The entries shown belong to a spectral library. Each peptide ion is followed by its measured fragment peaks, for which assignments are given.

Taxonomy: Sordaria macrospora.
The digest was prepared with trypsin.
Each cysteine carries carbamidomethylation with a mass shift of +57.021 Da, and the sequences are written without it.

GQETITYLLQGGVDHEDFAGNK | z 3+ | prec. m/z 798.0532
- 169.055=682
- 186.087=1000 "b2"
- 213.087=135
- 237.123=282 "internal TY-CO"
- 265.118=388 "internal TY"
- 277.154=137 "internal YL"
- 298.102=159 "b3-NH3"
- 315.130=273 "b3"
- 318.177=223 "y3"
- 326.170=104
- 360.191=107 "internal ITY-H2O"
- 378.202=495 "internal ITY"
- 381.141=117
- 389.213=129 "y4"
- 398.166=221 "b4-H2O"
- 409.208=105
- 427.219=94
- 461.238=106
- 511.248=127 "b5-H2O"
- 536.284=281 "y5"
- 590.278=99
- 651.306=135 "y6"
- 780.347=125 "y7"
- 800.893=198
- 882.425=176
- 917.412=439 "y8"
- 932.435=223 "y17++"
- 932.948=317
- 1032.439=305 "y9"
- 1040.008=111
- 1131.498=94 "y10"
- 1188.512=235 "y11"
- 1227.525=98 "y12-H2O"
- 1228.506=147 "y12-NH3"
- 1245.554=784 "y12"
- 1246.546=823
- 1356.589=895 "y13-NH3"
- 1373.595=207 "y13"
- 1486.698=887 "y14"
- 1600.758=142
Conf.: very strong

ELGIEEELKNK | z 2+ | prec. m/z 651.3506
- 102.054=61 "a1"
- 129.102=224 "y1-H2O"
- 143.118=365 "internal LG-CO"
- 147.112=96 "y1"
- 171.112=94 "internal LG"
- 197.128=177
- 215.139=836 "a2"
- 225.122=327 "b2-H2O"
- 242.186=59 "internal LK"
- 243.133=268 "b2"
- 254.149=119
- 259.091=79 "internal EE"
- 261.156=227 "y2"
- 282.143=73 "b3-H2O"
- 300.154=302 "b3"
- 367.233=397
- 385.244=98
- 388.135=89 "internal EEE"
- 389.248=181 "y3"
- 395.229=136 "b4-H2O"
- 436.226=58 "y7-H2O++"
- 445.233=67 "y7++"
- 501.773=55 "y8++"
- 502.333=172 "y4"
- 524.270=71 "b5-H2O"
- 530.288=321 "y9++"
- 586.827=128 "y10++"
- 631.377=172 "y5"
- 642.345=496 "precursor-H2O++"
- 653.308=56 "b6-H2O"
- 671.321=57 "b6"
- 742.400=57 "y6-H2O"
- 743.369=99
- 760.419=372 "y6"
- 871.451=177 "y7-H2O"
- 872.425=74 "y7-NH3"
- 889.464=1000 "y7"
- 913.450=93 "b8"
- 1002.544=99 "y8"
- 1059.565=666 "y9"
Conf.: very strong

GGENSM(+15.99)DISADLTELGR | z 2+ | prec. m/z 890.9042
- 129.102=77
- 136.076=51
- 147.113=98
- 232.140=136 "y2"
- 244.093=83 "b3"
- 251.121=42
- 262.140=147
- 279.117=50
- 301.805=105
- 307.144=59
- 336.138=83
- 345.224=122 "y3"
- 352.166=439
- 394.143=57
- 407.206=79
- 409.208=395
- 454.213=74
- 474.267=115 "y4"
- 483.205=163
- 540.250=222
- 554.272=45
- 575.314=130 "y5"
- 585.248=41
- 602.278=89
- 687.317=91
- 688.401=208 "y6"
- 690.201=44 "b7-NH3"
- 744.337=62
- 745.297=96
- 803.434=192
- 873.392=78
- 874.464=248 "y8"
- 909.414=129
- 961.495=1000 "y9"
- 1074.580=188 "y10"
- 1189.606=260 "y11"
- 1273.639=115
- 1337.628=103
- 1360.673=88
- 1424.650=74
Conf.: very strong

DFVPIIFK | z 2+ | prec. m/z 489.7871
- 70.064=25 "imm. P"
- 72.081=205 "imm. V"
- 84.081=21 "imm. K-NH3"
- 86.097=81 "imm. L/I"
- 120.081=112 "imm. F"
- 129.102=50 "y1-H2O"
- 130.087=21 "y1-NH3"
- 147.113=78 "y1"
- 175.087=47
- 183.149=107 "internal PI-CO"
- 185.165=15
- 190.086=16
- 197.129=12 "internal VP"
- 211.144=258 "internal PI"
- 217.098=28
- 233.164=15 "internal IF-CO"
- 235.108=1000 "a2"
- 245.092=23 "b2-H2O"
- 261.159=19 "internal IF"
- 263.103=542 "b2"
- 276.170=19 "y2-H2O"
- 294.180=158 "y2"
- 301.822=58
- 309.205=21 "y5++"
- 324.228=166 "internal PII"
- 358.214=10
- 362.170=10 "b3"
- 395.300=22
- 407.265=163 "y3"
- 423.296=26 "internal VPII"
- 443.302=52
- 471.296=68 "internal PIIF"
- 520.351=35 "y4"
- 617.402=458 "y5"
- 619.417=45
- 716.470=123 "y6"
Conf.: very strong

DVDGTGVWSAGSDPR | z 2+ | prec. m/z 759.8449
- 159.076=11 "internal GT"
- 175.119=43 "y1"
- 187.107=167 "a2"
- 215.102=71 "b2"
- 243.134=11
- 255.145=25 "y2-NH3"
- 256.092=17 "internal DGT-H2O"
- 272.171=1000 "y2"
- 274.104=19 "internal DGT"
- 313.113=23
- 330.130=32 "b3"
- 331.125=20 "internal DGTG"
- 355.161=12
- 384.184=18
- 387.148=19 "b4"
- 402.198=17
- 412.182=30
- 430.192=26
- 470.189=10 "b5-H2O"
- 488.196=10 "b5"
- 499.215=14
- 509.202=17
- 527.212=65 "b6-H2O"
- 531.252=51 "y5"
- 545.223=52 "b6"
- 582.253=10
- 598.271=26
- 602.289=71 "y6"
- 608.268=10
- 616.284=26
- 626.278=47 "b7-H2O"
- 644.290=30 "b7"
- 689.321=194 "y7"
- 812.353=13 "b8-H2O"
- 875.401=375 "y8"
- 974.468=48 "y9"
- 1031.488=158 "y10"
- 1132.529=33 "y11"
- 1189.562=44 "y12"
- 1304.576=42 "y13"
Conf.: very strong